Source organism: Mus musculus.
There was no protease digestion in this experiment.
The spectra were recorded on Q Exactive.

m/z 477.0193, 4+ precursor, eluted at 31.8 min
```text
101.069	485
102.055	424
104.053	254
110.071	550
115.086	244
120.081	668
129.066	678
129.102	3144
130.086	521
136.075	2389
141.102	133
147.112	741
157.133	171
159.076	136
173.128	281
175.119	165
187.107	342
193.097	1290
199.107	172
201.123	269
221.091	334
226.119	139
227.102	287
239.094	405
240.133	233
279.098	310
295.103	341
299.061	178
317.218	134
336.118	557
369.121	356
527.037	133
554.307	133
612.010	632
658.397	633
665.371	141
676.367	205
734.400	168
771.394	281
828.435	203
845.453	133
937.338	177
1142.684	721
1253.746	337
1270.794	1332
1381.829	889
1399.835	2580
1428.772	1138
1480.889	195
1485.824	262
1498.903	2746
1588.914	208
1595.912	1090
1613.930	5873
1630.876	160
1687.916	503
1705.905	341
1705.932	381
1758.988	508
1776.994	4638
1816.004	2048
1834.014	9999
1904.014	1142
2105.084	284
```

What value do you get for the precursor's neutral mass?
The value is 1904.048 Da, the product of (m/z − 1.00728) and 4.

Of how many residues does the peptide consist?
Number of residues: 17.

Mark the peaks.
y1+ 147.112; y3+ 317.218; y11+ 1270.794; y12+ 1399.835; y13+ 1498.903; y14+ 1613.930; y15+ 1776.994; y16+ 1834.014; y16+++ 612.010; b2+ 129.066; y1-H2O+ 129.102; y1-NH3+ 130.086; y12-H2O+ 1381.829; y13-H2O+ 1480.889; y14-H2O+ 1595.912; y15-H2O+ 1758.988; y16-H2O+ 1816.004; a2+ 101.069; internal-GY-CO 193.097; internal-GY 221.091; internal-YD 279.098; internal-GYD 336.118; immonium E 102.055; immonium Y 136.075

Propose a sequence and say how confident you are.
AGYDVEKNNSRIKLGLK [almost certain]